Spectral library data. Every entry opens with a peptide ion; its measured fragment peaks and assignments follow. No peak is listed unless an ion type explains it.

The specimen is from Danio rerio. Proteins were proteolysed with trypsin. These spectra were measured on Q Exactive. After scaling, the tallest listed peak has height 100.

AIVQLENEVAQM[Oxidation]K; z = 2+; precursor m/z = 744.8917
129.102=31 = y1-H2O; 130.086=12 = y1-NH3
147.113=21 = y1; 157.133=83 = a2
185.128=100 = b2; 214.154=10 = internal QL-CO
228.134=69 = internal VQ; 242.149=11 = internal QL
284.196=27 = b3; 294.148=31 = y2
341.218=12 = internal IVQ; 404.196=17 = y3-H2O
405.179=15 = y3-NH3; 412.256=15 = b4
422.205=15 = y3; 429.246=25 = y4-CH4SO
493.243=53 = y4; 528.315=10 = y5-CH4SO
592.312=20 = y5; 594.289=17 = y10-H2O^2
721.354=11 = y6; 771.401=19 = y7-CH4SO
835.396=28 = y7; 900.440=27 = y8-CH4SO
964.438=44 = y8; 1013.526=36 = y9-CH4SO
1077.524=40 = y9; 1141.584=12 = y10-CH4SO
1188.559=16 = y10-NH3; 1205.584=14 = y10
P(correct): 99%